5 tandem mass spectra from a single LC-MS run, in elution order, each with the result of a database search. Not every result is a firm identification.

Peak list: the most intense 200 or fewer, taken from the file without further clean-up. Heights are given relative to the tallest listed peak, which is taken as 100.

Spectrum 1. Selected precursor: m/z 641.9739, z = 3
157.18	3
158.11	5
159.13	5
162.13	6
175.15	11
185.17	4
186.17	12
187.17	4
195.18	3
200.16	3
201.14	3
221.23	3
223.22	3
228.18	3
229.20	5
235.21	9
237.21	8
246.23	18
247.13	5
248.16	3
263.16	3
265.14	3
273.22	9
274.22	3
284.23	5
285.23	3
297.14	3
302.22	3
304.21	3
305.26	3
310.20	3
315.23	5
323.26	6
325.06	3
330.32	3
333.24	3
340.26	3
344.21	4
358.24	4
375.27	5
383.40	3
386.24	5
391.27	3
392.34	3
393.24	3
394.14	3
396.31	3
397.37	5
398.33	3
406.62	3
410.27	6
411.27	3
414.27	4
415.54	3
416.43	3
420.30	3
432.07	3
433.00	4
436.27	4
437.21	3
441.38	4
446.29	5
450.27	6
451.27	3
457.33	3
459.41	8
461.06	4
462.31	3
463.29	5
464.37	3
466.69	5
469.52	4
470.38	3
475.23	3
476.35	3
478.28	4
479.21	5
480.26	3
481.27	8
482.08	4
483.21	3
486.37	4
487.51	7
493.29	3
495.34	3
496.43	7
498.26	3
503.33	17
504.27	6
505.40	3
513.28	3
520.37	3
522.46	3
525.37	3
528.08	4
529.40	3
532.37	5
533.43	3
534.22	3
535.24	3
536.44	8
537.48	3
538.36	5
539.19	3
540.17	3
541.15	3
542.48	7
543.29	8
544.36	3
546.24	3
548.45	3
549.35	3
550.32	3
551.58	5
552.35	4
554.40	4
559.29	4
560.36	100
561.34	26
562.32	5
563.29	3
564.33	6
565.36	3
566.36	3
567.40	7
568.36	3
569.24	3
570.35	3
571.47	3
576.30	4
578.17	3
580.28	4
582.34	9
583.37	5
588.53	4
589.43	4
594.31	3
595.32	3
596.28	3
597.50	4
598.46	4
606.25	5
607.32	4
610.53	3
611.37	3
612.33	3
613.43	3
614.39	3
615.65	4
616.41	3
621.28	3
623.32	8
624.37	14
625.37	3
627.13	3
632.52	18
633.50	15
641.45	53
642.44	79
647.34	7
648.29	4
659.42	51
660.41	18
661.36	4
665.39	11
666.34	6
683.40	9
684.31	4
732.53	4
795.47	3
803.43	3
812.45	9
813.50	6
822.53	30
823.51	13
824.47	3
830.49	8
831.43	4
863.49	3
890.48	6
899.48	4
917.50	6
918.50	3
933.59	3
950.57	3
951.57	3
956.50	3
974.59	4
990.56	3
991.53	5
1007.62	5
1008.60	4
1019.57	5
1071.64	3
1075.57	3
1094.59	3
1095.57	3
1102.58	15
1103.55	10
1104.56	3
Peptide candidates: unidentified
Observed mass: 1922.900 Da

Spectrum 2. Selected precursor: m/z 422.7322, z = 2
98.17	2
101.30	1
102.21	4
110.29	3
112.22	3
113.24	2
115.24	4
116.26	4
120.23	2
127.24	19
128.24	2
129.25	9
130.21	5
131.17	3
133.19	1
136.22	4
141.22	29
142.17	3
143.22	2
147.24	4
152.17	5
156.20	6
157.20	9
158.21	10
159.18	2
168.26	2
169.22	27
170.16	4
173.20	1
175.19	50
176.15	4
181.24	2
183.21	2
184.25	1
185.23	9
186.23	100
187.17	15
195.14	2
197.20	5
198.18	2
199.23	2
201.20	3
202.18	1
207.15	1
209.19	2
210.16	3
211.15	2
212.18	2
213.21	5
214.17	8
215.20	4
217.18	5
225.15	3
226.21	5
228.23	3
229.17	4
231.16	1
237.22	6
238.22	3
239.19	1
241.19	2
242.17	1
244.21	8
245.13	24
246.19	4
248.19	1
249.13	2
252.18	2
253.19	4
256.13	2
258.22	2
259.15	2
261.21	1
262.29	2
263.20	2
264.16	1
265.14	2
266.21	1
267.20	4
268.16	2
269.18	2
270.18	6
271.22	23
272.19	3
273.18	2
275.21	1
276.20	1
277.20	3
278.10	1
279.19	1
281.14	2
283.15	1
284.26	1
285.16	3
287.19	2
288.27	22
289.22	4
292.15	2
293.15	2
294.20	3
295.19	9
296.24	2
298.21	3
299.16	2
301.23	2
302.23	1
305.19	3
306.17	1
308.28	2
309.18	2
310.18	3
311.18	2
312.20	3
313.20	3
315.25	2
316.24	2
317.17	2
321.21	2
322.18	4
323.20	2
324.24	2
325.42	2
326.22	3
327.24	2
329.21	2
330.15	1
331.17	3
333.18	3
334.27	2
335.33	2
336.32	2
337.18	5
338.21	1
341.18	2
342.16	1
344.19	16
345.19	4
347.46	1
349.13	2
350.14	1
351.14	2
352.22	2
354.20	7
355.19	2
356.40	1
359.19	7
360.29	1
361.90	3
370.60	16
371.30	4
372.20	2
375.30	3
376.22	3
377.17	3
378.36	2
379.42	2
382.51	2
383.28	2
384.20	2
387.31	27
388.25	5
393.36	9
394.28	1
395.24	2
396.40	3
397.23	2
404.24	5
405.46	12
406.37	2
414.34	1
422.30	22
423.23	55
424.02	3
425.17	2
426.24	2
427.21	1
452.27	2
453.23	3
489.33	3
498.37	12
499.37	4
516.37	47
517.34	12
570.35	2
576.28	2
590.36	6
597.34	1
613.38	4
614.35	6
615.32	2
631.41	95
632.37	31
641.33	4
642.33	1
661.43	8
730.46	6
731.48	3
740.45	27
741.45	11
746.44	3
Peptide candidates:
1) NVDEVLR (prob. 95%)
Error: +5.7 ppm
Matched intensity: 39%
Cleavages seen: 6 of 6
Organism: Trypanosoma brucei
Observed mass: 843.450 Da
Labelled peaks: 157.20 y1-H2O, 158.21 y1-NH3, 175.19 y1, 186.23 a2, 214.17 b2, 271.22 y2-NH3, 288.27 y2, 312.20 b3-NH3, 329.21 b3, 387.31 y3, 388.25 y3 iso1, 498.37 y4-H2O, 516.37 y4, 517.34 y4 iso1, 613.38 y5-H2O, 631.41 y5, 632.37 y5 iso1, 730.46 y6, 731.48 y6 iso1

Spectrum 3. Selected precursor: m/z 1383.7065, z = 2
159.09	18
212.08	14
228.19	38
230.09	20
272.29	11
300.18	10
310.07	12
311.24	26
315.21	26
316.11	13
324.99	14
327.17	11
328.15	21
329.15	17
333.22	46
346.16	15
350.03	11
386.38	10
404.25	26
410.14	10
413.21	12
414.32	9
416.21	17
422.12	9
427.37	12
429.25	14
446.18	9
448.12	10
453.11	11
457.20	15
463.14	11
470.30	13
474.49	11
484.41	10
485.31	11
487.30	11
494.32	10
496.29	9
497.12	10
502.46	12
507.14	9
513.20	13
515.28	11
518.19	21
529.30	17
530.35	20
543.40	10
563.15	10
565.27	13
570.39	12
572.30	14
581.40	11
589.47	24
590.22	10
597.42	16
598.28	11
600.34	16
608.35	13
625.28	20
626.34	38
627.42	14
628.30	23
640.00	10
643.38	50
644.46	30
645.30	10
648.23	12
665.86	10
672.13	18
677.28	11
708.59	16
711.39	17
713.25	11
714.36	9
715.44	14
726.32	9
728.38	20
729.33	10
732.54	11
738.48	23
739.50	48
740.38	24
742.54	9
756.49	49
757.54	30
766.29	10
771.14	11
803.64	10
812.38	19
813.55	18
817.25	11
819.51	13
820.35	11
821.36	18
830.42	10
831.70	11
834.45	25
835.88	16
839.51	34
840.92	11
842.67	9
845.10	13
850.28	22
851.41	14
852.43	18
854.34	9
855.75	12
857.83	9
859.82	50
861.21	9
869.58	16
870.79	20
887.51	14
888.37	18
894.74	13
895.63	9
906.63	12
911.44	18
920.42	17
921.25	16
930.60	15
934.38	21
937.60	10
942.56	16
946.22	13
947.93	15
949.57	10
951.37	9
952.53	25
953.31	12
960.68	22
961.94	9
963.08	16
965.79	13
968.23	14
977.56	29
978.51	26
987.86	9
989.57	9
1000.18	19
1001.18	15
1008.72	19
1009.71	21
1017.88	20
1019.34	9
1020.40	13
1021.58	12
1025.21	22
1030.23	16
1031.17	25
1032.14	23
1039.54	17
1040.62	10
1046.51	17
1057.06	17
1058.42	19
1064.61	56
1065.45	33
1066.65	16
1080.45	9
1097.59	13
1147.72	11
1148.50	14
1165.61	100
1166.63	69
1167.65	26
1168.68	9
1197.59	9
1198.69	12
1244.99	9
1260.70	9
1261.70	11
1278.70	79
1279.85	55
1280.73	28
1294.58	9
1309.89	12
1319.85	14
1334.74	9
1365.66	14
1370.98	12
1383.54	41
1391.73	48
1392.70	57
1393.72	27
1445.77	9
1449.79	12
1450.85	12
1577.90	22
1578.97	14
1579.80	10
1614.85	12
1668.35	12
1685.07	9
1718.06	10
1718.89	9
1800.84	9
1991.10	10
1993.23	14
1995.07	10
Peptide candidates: no reliable match
Observed mass: 2765.398 Da

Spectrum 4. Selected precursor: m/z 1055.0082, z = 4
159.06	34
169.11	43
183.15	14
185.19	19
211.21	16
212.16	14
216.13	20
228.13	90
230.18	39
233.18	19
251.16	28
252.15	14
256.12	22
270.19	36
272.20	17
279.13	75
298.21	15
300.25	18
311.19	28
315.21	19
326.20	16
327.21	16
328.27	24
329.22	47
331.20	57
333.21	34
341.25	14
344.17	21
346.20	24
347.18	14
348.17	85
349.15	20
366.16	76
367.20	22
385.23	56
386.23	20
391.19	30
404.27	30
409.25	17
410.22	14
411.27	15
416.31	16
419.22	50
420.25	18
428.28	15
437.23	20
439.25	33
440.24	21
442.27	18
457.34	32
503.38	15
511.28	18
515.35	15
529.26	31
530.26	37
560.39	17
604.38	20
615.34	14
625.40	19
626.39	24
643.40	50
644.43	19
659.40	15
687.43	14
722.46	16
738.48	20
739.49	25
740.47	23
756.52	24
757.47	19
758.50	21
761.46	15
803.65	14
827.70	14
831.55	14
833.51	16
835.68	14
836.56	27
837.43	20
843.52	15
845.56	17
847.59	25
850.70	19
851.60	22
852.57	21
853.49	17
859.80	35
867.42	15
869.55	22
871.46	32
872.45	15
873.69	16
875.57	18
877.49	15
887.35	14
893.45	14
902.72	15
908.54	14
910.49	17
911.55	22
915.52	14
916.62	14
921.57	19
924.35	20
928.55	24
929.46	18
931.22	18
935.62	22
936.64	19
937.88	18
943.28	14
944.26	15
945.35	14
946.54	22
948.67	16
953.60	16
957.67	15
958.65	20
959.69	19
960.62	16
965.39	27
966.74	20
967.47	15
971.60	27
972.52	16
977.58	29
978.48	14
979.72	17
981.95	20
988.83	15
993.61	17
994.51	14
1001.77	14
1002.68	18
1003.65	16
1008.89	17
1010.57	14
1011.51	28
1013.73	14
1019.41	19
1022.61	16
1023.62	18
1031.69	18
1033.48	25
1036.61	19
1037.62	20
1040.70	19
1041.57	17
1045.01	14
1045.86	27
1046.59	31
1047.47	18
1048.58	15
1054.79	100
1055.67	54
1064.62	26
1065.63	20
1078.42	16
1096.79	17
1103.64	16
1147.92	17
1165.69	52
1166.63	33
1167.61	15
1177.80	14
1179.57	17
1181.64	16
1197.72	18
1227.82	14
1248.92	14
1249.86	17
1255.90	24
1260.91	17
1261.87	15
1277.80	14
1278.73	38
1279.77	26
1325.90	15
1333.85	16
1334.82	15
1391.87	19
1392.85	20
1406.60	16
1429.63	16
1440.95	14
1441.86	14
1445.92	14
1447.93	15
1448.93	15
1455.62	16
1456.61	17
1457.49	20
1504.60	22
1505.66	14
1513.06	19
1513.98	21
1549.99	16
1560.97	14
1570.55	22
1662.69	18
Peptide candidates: no confident match
Observed mass: 4216.004 Da

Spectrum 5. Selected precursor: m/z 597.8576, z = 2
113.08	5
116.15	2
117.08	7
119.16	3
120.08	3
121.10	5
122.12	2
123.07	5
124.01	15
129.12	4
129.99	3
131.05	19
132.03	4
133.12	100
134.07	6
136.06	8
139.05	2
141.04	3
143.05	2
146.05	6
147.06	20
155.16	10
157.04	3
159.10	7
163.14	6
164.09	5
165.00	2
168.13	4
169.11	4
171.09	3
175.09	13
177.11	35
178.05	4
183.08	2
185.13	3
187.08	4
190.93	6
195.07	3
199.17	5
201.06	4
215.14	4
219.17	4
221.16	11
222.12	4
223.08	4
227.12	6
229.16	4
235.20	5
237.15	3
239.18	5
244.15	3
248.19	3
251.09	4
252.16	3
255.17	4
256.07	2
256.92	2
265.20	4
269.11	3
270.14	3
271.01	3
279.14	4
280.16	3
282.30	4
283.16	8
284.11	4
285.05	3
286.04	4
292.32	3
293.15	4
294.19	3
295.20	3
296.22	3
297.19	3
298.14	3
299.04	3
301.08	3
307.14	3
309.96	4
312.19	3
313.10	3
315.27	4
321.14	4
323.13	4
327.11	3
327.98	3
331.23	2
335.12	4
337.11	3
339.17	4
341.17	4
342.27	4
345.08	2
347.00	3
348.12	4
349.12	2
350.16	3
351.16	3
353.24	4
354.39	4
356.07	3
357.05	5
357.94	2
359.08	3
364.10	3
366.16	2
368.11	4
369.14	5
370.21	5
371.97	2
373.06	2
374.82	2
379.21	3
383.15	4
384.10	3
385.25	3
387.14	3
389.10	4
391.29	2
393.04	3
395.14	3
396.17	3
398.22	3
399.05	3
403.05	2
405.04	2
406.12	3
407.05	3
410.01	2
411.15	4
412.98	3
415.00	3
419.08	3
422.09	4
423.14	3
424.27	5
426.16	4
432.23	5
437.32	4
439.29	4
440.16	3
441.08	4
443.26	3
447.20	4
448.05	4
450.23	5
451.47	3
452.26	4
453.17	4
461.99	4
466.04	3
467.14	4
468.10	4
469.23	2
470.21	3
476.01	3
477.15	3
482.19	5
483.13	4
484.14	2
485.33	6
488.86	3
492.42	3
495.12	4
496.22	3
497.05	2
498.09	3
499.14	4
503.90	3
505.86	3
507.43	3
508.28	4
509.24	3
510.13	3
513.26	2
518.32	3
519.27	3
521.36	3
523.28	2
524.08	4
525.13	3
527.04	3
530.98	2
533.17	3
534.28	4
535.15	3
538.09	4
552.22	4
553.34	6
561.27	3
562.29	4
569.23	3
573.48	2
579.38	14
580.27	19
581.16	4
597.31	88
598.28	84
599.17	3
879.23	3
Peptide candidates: unidentified
Observed mass: 1193.701 Da

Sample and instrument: Organism: Trypanosoma brucei. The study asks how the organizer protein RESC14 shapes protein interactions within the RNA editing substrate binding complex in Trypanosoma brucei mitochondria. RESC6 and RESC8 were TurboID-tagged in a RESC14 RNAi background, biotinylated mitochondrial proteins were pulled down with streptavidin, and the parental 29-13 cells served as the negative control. Conditions of this sample: strain: procyclic form 29-13; material: mitochondrial extract; extract: streptavidin pulldown of biotinylated proteins; genotype: RESC8-TurboID, RESC14 RNAi. The peptides come from proteins digested with trypsin. Spectra were recorded on Orbitrap Fusion Lumos using HCD fragmentation. Fragment m/z values are accurate only to about 0.5.